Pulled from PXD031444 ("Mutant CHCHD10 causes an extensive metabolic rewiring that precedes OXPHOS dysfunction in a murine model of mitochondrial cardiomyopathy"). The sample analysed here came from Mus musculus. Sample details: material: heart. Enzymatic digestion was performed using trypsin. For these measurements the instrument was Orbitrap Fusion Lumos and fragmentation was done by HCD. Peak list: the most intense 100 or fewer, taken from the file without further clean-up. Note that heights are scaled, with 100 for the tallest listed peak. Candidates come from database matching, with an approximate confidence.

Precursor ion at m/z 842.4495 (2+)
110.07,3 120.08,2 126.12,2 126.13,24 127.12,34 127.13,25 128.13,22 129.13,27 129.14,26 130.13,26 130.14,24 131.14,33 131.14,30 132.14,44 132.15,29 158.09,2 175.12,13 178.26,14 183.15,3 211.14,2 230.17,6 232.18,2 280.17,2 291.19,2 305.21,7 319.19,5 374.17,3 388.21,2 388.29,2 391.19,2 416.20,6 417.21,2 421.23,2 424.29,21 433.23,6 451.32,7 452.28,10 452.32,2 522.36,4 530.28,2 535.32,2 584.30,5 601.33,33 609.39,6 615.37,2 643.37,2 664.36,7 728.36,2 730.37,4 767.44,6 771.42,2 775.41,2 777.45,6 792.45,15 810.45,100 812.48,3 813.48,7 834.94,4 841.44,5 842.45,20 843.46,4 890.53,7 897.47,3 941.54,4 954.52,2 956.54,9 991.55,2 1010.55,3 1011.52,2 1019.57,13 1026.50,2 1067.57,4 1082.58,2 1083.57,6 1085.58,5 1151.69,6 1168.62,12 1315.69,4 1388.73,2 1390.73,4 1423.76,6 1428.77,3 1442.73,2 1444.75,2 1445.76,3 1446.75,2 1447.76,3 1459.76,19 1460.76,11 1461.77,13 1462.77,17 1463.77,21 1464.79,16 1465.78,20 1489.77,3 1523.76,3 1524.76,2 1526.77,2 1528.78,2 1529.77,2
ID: (+304.21)-FM(+15.99)ELLEPLSER - 0.99
Modified residues: a TMTpro tag on the N-terminus and oxidation on M2
Elemental formula: C69[13C]7H123N15[15N]2O23S
Calculated mass: 1682.8874 Da
Bond coverage: 7 of 10
Protein's organism: Mus musculus
Neutral mass: 1682.884 Da
Order taken from the database: P7-L8, S9-E10
Labelled peaks: 175.12 = y1 | 391.19 = y3 | 601.33 = y5 | 730.37 = y6 | 956.54 = y8 | 1085.58 = y9 | 452.28 = b1 | 728.36 = b3 | 954.52 = b5 | 1083.57 = b6 | 158.09 = y1-NH3 | 374.17 = y3-NH3 | 584.30 = y5-NH3 | 1067.57 = y9-H2O | 1168.62 = y10-CH4SO | 535.32 = b2-CH4SO | 664.36 = b3-CH4SO | 777.45 = b4-CH4SO | 890.53 = b5-CH4SO | 1019.57 = b6-CH4SO | 424.29 = a1 | 810.45 = parent-CH4SO²⁺ | 842.45 = parent²⁺ | 120.08 = imm. F | 305.21 = cleaved tag | 126.12 = reporter ion | 126.13 = reporter ion | 127.12 = reporter ion | 127.13 = reporter ion | 128.13 = reporter ion | 129.13 = reporter ion | 129.14 = reporter ion | 130.13 = reporter ion | 130.14 = reporter ion | 131.14 = reporter ion | 131.14 = reporter ion | 132.14 = reporter ion | 132.15 = reporter ion